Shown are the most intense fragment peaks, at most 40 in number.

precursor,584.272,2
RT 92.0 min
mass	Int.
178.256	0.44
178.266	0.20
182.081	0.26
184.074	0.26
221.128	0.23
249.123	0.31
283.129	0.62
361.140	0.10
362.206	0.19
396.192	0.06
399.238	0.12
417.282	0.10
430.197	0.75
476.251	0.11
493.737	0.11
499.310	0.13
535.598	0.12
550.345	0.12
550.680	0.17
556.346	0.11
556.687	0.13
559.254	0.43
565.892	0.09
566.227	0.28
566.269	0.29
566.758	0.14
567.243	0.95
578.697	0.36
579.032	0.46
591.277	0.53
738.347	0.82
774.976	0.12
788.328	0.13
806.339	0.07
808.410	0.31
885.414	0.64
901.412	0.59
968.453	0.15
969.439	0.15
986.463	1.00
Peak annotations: 182.08: y1; 221.13: a2; 249.12: b2; 283.13: y2; 362.21: b3; 396.19: internal-FFT; 430.20: y3; 476.25: b4; 559.25: y4-H2O; 591.28: b5; 738.35: b6; 788.33: y6-H2O; 806.34: y6; 885.41: b7; 901.41: y7-H2O; 968.45: b8-H2O; 969.44: b8-NH3; 986.46: b8
Peptide: TFINDFFTY (0.99)
Bonds covered: 7 of 8
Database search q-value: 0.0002
Neutral mass: 1166.529 Da

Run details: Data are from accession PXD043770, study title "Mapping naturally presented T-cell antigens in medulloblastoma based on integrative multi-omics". organism=Homo sapiens. Sample conditions: material: brain tumor tissue; clinical group: medulloblastoma; extract: HLA class I immunoprecipitation (W6/32). The analysis was done without digesting the sample with a protease. The instrument was Orbitrap Fusion Lumos, and the fragmentation method was CID.